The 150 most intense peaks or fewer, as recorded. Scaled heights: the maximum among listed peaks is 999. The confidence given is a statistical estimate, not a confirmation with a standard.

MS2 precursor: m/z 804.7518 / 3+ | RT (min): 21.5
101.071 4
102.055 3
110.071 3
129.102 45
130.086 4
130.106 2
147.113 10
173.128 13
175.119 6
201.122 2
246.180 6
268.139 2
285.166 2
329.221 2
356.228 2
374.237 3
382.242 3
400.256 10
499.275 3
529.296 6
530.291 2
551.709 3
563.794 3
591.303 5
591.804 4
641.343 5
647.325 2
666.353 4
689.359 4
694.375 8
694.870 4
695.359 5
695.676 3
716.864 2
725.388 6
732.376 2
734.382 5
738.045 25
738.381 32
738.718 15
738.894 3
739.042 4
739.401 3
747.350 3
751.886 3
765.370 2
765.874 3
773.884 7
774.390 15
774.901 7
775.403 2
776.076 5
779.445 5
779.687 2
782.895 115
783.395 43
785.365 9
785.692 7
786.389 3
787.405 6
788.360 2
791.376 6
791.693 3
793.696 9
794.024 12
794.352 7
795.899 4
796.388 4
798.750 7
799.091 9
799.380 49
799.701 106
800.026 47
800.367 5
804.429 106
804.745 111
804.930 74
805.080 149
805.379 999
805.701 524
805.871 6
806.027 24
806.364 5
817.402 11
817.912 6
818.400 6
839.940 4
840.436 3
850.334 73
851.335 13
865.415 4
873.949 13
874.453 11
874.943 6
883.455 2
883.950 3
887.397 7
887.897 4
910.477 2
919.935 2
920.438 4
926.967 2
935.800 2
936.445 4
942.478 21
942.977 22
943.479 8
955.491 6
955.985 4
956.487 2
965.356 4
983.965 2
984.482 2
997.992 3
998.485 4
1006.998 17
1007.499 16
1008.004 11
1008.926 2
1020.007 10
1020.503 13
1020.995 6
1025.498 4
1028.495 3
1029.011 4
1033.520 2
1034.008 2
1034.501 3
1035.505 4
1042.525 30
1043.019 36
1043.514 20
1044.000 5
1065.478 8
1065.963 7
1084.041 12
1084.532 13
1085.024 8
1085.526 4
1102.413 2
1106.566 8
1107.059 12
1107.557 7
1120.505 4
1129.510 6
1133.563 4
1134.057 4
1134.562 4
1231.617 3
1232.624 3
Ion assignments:
101.071  Q immonium
102.055  E immonium
110.071  H immonium
129.102  y1-H2O
130.086  y1-NH3
130.106  y1-H2O isotope
147.113  y1
173.128  a2
201.122  b2
246.180  y2
329.221  b3
356.228  y3-H2O
374.237  y3
382.242  b4-H2O
400.256  b4
529.296  b5
591.303  b10++
591.804  b10++ isotope
647.325  y6
666.353  b6
689.359  b12++
694.375  y13++
734.382  y7
738.045  y20+++
738.381  y20+++ isotope
738.718  y20+++ 2nd isotope
738.894  b13++
739.401  b13++ isotope
751.886  y14++
779.445  b7
798.750  prec-H2O+++
799.091  prec-H2O+++ isotope
804.745  prec+++
805.080  prec+++ isotope
817.402  y15++
839.940  b15++
840.436  b15++ isotope
865.415  y8
873.949  y16++
874.453  y16++ isotope
883.455  b16++
883.950  b16++ isotope
910.477  b8
926.967  b17++
936.445  y9
942.478  y17++
942.977  y17++ isotope
943.479  y17++ 2nd isotope
955.491  b18++
955.985  b18++ isotope
956.487  b18++ 2nd isotope
997.992  y18-H2O++
998.485  y18-NH3++
1006.998  y18++
1007.499  y18++ isotope
1008.004  y18++ 2nd isotope
1020.007  b19++
1020.503  b19++ isotope
1020.995  b19++ 2nd isotope
1025.498  b9
1033.520  y19-H2O++
1034.008  y19-NH3++
1034.501  y19-NH3++ isotope
1035.505  y10
1042.525  y19++
1043.019  y19++ isotope
1043.514  y19++ 2nd isotope
1084.041  b20++
1106.566  y20++
1107.059  y20++ isotope
1107.557  y20++ 2nd isotope
1133.563  b21++
1134.057  b21++ isotope
1134.562  b21++ 2nd isotope
1231.617  y12
1232.624  y12 isotope
Best hit: SLKAEHLMDRPVVAMSSGEQVK
Match confidence: confident, 99%
PTMs: none | Theoretical neutral mass: 2411.2301 Da | Mass error: +1.4 ppm | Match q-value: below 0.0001 | Taxon: Akkermansia muciniphila

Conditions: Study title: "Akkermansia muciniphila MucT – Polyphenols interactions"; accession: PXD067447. The sample under study is from Akkermansia muciniphila ATCC BAA-835. Recorded for this sample: strain: MucT (ATCC BAA-835); material: cells; medium: basal medium; treatment: vehicle control; time: 21 h. Peptides were produced with trypsin as the protease. The measurements used Orbitrap Exploris 480 as the mass spectrometer and HCD for fragmentation.